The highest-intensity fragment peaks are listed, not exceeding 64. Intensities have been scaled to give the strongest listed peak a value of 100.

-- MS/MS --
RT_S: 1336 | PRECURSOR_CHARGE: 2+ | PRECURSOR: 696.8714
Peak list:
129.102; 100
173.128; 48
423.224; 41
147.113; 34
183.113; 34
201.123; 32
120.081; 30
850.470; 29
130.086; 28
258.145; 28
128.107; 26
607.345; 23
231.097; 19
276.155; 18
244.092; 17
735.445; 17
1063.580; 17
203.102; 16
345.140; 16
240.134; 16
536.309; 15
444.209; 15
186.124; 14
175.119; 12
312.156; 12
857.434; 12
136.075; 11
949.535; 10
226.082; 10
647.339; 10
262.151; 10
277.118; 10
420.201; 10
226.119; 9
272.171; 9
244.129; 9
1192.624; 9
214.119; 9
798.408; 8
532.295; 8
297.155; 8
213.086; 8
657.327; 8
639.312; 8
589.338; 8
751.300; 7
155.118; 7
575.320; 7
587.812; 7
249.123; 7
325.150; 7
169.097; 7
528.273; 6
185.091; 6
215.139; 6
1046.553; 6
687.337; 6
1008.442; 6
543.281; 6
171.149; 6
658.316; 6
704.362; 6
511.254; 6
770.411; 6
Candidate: VTENVDKAIFEK (very strong, 99%)
Chemical formula: C62H101N15O21
Precursor mass error: -1.0 ppm
Explained intensity: 76%
Bonds covered: 11 of 11
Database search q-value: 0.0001
Cleavage: one end was not made by the enzyme
Stretches of unproven order: none
Fragment assignments: 120.081 imm. F, 129.102 y1-H2O, 130.086 y1-NH3, 147.113 y1, 173.128 a2, 183.113 b2-H2O, 186.124 internal-NV-CO, 201.123 b2, 203.102 internal-TE-CO, 213.086 internal-TE-H2O, 214.119 internal-NV, 226.082 internal-EN-H2O, 231.097 internal-TE, 244.092 internal-EN, 244.129 internal-DK, 249.123 internal-FE-CO, 258.145 y2-H2O, 276.155 y2, 277.118 internal-FE, 312.156 b3-H2O, 345.140 internal-TEN, 423.224 y3, 444.209 b4, 532.295 y9++, 536.309 y4, 543.281 b5, 587.812 y10-H2O++, 589.338 y5-H2O, 607.345 y5, 647.339 y11++, 735.445 y6, 850.470 y7, 857.434 b8, 949.535 y8, 1046.553 y9-NH3, 1063.580 y9, 1192.624 y10

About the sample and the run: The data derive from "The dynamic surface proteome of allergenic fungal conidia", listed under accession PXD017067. The sample: organism: Alternaria alternata; material: resting conidia. The digestion used trypsin. Spectra from Q Exactive.